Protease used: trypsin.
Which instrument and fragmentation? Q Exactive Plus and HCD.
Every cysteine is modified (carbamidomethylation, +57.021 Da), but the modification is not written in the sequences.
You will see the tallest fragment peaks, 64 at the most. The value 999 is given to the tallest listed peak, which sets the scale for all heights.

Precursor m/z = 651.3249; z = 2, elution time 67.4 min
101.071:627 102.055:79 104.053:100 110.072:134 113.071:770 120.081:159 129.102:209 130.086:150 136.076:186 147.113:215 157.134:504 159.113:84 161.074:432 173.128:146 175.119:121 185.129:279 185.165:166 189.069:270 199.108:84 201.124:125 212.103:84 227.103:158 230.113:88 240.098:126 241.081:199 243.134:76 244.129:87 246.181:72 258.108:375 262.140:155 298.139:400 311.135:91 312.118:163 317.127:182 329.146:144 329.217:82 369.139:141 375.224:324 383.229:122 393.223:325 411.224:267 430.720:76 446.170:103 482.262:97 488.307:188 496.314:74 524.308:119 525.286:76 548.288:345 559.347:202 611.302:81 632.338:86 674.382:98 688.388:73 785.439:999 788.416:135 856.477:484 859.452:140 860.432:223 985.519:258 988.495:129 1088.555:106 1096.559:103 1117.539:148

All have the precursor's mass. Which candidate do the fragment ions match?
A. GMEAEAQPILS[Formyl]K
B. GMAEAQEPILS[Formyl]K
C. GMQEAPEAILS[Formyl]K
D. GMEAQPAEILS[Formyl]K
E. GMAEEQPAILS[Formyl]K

Option C, GMQEAPEAILS[Formyl]K.

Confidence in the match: 90%
Explained peaks:
101.07 → imm. Q
102.06 → imm. E
104.05 → imm. M
129.10 → y(1)-H2O
130.09 → y(1)-NH3
147.11 → y(1)
161.07 → a(2)
189.07 → b(2)
244.13 → y(2)-H2O
262.14 → y(2)
298.14 → int(EAP)
311.14 → int(QEA-H2O)
317.13 → b(3)
329.15 → int(QEA)
375.22 → y(3)
393.22 → y(7)++
411.22 → int(PEAI)
446.17 → b(4)
488.31 → y(4)
524.31 → int(PEAIL)
548.29 → y(10)-H2O++
559.35 → y(5)
688.39 → y(6)
785.44 → y(7)
856.48 → y(8)
985.52 → y(9)
1096.56 → y(10)-NH3